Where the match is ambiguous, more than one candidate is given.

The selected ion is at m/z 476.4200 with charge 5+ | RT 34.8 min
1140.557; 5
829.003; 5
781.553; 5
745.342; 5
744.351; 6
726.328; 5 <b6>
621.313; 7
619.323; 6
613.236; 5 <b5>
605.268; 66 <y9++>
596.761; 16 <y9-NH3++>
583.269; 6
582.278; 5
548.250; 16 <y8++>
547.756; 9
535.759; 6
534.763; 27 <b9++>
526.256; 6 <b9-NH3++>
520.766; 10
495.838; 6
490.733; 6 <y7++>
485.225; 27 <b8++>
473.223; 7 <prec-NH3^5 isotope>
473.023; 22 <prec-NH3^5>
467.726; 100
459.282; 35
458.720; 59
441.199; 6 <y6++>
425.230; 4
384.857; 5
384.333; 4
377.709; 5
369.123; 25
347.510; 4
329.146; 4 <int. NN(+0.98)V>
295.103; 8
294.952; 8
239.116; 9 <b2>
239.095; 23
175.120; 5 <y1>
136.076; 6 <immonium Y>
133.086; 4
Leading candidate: THMQDLKDVTNN(+0.98)VHYENYR
Confidence: 60%
Alternative assignments: THMQDLKDVTN(+0.98)NVHYENYR (30%)
The fragments leave the site open.
Source protein: Septin-7 (SEPTIN7, Q16181); Organism: Homo sapiens; Observed mass: 2377.064 Da

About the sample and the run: Taxonomy: Homo sapiens. The protein sample was treated with trypsin for digestion. Fragmented using HCD.